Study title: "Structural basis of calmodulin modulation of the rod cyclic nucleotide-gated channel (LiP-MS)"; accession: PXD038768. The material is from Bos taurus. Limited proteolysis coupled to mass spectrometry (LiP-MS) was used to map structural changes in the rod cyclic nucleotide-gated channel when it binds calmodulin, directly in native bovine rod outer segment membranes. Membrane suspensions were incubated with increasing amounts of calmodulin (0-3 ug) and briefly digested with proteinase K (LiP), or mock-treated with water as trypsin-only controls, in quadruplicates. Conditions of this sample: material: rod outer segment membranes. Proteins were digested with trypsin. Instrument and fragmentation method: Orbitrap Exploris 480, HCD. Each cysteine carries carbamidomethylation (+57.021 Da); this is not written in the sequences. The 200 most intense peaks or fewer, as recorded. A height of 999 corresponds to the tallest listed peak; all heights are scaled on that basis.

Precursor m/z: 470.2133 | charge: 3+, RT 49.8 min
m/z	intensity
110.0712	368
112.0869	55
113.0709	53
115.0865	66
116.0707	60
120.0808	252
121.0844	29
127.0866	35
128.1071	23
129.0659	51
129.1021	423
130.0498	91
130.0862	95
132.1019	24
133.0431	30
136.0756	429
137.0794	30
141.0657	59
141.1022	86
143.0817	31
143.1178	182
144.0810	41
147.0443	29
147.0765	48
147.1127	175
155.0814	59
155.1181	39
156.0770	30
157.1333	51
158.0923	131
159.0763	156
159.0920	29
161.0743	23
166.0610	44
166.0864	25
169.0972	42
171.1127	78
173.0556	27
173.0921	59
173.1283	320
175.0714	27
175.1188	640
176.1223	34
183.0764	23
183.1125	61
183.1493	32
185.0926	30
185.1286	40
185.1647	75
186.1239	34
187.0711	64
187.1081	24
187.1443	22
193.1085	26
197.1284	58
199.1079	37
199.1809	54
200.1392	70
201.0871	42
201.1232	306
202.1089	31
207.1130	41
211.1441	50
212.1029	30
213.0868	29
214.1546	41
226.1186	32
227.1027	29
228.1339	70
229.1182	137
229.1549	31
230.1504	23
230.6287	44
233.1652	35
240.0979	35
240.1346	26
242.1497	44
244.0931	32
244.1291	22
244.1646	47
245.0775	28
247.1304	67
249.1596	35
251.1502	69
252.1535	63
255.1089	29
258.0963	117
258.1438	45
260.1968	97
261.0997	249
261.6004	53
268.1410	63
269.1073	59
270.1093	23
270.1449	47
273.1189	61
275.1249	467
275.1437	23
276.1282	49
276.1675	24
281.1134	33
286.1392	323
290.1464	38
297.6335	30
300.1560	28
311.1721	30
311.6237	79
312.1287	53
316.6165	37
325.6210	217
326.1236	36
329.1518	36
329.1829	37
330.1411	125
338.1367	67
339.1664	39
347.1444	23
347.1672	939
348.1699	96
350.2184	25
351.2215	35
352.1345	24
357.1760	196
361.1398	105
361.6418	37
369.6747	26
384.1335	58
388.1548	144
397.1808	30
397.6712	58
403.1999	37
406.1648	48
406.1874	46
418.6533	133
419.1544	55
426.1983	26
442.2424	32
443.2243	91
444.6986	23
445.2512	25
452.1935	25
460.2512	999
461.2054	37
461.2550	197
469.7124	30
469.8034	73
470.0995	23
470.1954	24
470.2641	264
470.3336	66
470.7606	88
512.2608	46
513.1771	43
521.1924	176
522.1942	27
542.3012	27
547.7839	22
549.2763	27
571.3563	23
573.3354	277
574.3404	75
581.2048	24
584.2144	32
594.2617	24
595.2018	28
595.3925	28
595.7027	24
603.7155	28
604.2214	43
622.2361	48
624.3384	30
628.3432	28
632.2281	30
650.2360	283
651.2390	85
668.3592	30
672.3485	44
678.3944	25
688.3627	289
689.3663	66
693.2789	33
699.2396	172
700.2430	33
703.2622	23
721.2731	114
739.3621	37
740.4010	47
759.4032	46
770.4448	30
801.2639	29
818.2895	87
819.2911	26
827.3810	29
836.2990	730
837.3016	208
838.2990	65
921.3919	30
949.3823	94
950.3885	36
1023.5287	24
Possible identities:
#1 HHMDEADILGDR	80%
#2 HHMDEADLLGDR	20%
I/L variants: identical fragment masses.
Measured neutral mass: 1407.618 Da
Fragment assignments, taking the likeliest candidate: 110.0712 immonium H; 112.0869 immonium R-NH3; 143.1178 int. LG-CO; 158.0923 y1-NH3; 159.0763 int. AD-CO; 171.1127 int. LG; 173.0556 int. GD; 173.0921 int. EA-CO; 175.1188 y1; 176.1223 y1 iso1; 183.0764 int. EA-H2O; 187.0711 int. AD; 201.0871 int. EA; 201.1232 int. DI-CO; 229.1182 int. DI; 230.6287 y4^2; 245.0775 int. DE; 247.1304 a2; 261.0997 b4^2; 261.6004 b4^2 iso1; 269.1073 int. HM; 270.1093 int. HM iso1; 273.1189 y2-NH3; 275.1249 b2; 276.1282 b2 iso1; 286.1392 int. LGD; 290.1464 y2; 300.1560 int. ADI; 316.6165 b5-H2O^2; 325.6210 b5^2; 326.1236 b5^2 iso1; 330.1411 y3-NH3; 347.1672 y3; 348.1699 y3 iso1; 352.1345 b6-H2O^2; 361.1398 b6^2; 361.6418 b6^2 iso1; 384.1335 int. HMD; 388.1548 b3-H2O; 406.1648 b3; 418.6533 b7^2; 419.1544 b7^2 iso1; 442.2424 y4-H2O; 443.2243 y4-NH3; 460.2512 y4; 461.2550 y4 iso1; 513.1771 int. HMDE; 521.1924 b4; 522.1942 b4 iso1; 573.3354 y5; 574.3404 y5 iso1; 622.2361 a5; 632.2281 b5-H2O; 650.2360 b5; 651.2390 b5 iso1; 688.3627 y6; 689.3663 y6 iso1; 693.2789 a6; 703.2622 b6-H2O; 721.2731 b6; 759.4032 y7; 818.2895 b7-H2O; 819.2911 b7-H2O iso1; 836.2990 b7; 837.3016 b7 iso1; 838.2990 b7 iso2; 921.3919 a8; 949.3823 b8; 950.3885 b8 iso1